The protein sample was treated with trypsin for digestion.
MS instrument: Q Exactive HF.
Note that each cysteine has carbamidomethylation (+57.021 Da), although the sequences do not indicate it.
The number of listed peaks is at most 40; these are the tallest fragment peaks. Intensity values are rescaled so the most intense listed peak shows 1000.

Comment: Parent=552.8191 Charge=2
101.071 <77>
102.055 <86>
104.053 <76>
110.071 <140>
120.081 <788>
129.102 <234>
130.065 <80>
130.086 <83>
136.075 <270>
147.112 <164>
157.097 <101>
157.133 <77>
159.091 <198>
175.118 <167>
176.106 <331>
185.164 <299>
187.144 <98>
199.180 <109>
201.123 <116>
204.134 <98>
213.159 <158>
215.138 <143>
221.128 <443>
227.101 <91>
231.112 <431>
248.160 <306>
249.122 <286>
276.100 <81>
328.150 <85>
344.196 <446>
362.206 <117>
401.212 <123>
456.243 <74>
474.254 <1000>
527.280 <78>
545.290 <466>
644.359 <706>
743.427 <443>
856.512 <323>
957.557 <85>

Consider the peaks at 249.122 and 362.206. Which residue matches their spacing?
Peak-to-peak difference 113.084; matches leucine or isoleucine (L/I), residue mass 113.084.

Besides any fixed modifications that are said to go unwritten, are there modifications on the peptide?
No.

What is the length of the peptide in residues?
It has 10 residues.

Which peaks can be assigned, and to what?
y4 at 474.254 | imm(F) at 120.081 | y6 at 644.359 | y5 at 545.290 | b3-H2O at 344.196 | a2 at 221.128 | y7 at 743.427 | b2-H2O at 231.112 | y8 at 856.512 | y2 at 248.160 | int. LV-CO at 185.164 | b2 at 249.122 | y1-H2O at 129.102 | y1 at 147.112 | int. LV at 213.159 | int. TL at 215.138 | b3 at 362.206 | int. TL-CO at 187.144 | int. PE at 227.101 | imm(E) at 102.055 | int. PET at 328.150 | y9 at 957.557 | y1-NH3 at 130.086 | y5-H2O at 527.280 | y4-H2O at 456.243

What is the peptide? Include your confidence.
{"FTLVVAPETK": 0.99}